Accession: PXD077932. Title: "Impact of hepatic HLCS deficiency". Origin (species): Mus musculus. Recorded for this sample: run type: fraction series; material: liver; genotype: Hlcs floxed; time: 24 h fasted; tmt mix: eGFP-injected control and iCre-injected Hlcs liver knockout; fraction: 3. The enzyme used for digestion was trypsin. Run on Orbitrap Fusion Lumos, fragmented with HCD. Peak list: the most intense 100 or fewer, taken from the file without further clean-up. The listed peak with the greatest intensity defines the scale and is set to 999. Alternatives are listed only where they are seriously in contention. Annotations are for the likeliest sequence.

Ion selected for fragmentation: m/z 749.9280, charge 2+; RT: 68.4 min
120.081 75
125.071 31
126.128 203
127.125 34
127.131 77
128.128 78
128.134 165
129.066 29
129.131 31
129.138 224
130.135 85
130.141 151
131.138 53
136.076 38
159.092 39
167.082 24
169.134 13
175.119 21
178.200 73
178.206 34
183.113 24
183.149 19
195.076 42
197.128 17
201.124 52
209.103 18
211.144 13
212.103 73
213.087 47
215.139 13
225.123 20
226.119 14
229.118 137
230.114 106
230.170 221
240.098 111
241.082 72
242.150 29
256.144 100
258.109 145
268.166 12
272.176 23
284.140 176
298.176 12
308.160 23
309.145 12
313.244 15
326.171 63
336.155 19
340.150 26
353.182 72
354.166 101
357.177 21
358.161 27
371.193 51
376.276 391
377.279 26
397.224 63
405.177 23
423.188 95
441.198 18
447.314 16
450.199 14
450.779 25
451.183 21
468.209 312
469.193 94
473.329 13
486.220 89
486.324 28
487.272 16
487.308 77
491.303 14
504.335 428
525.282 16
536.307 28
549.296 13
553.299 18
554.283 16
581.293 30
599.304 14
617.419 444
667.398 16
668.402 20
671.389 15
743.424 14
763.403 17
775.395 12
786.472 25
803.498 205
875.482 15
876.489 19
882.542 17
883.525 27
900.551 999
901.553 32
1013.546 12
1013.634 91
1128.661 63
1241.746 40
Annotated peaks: y1 +K[TMT6plex] (376.276) | y2 +Q (504.335) | y3 +L (617.419) | y4 +W (803.498) | y5 +P (900.551) | y5 2+ (450.779) | y6 +L (1013.634) | y7 +D (1128.661) | y8 +L (1241.746) | b2 +QE (258.109) | b3 +L (371.193) | b4 +D (486.220) | b5 +L (599.304) | y2-H2O (486.324) | y2-NH3 (487.308) | y4-NH3 (786.472) | y5-NH3 (883.525) | b2-H2O (240.098) | b2-NH3 (241.082) | b3-H2O (353.182) | b3-NH3 (354.166) | b4-H2O (468.209) | b4-NH3 (469.193) | b5-H2O (581.293) | a2 (230.114) | int LP-CO (183.149) | int LD-CO (201.124) | int LP (211.144) | int LD (229.118) | int LQ (242.150) | int PW-CO (256.144) | int PW (284.140) | int DLP (326.171) | int ELD-H2O (340.150) | int ELD (358.161) | int LPW (397.224) | int PWLQ (525.282) | imm(W) (159.092) | tag ion (230.170) | tag reporter (126.128) | tag reporter (127.125) | tag reporter (127.131) | tag reporter (128.128) | tag reporter (128.134) | tag reporter (129.131) | tag reporter (129.138) | tag reporter (130.135) | tag reporter (130.141) | tag reporter (131.138) | y1 M+1 (377.279) | y5 M+1 (901.553)
Peptide call: QELDLPWLQK[TMT6plex]
Assignment confidence: 99%
Mods: a TMT 6/10/11-plex tag on K10 | Precursor error: +1.4 ppm | Share of listed intensity explained: 84% | Bonds covered: 8 of 9 | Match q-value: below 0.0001 | Source protein: ATP-binding cassette sub-family C member 6 (Abcc6, Q9R1S7) | Protein's organism: Mus musculus | Neutral mass: 1497.841 Da | Order not fixed by the main ion series: Q1-E2